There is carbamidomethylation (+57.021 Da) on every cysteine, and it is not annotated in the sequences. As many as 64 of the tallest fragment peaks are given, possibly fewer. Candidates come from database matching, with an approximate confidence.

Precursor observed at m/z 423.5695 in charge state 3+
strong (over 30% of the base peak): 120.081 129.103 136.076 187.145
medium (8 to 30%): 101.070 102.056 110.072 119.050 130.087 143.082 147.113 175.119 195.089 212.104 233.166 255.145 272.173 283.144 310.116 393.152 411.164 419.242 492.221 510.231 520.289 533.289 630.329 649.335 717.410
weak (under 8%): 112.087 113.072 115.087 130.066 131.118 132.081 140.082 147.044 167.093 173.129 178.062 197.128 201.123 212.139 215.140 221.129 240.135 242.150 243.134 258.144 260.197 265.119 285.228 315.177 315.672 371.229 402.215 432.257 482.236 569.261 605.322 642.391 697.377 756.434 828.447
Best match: YFLQAEKELK
Reliability: probable, 90%
Molecular formula: C60H93N13O17 | Explained intensity: 39% | From protein: Xaa-Pro aminopeptidase (HMPREF9195_01675, A0AA87NM14) | Position in protein: 70-79 | Observed mass: 1267.687 Da
Fragment ions: 147.113 [y1], 260.197 [y2], 717.410 [y6], 129.103 [y1-18], 130.087 [y1-17], 371.229 [y3-18], 315.177 [y5-17(2+)], 828.447 [y7-17], 283.144 [a2], 101.070 [Q immonium], 102.056 [E immonium], 120.081 [F immonium], 136.076 [Y immonium]
Likely co-fragmented peptide: GHDTVLETFPR/3 at m/z 424.55, with 175.119 [y1], 195.089 [b2], 272.173 [y2], 310.116 [b3], 411.164 [b4], 419.242 [y3], 510.231 [b5], 520.289 [y4], 649.335 [y5]

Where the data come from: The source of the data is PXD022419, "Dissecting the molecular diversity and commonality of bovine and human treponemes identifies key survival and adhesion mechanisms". Recorded for this sample: material: cell pellet. For digestion, trypsin was used. Measurements were performed with Q Exactive as the instrument.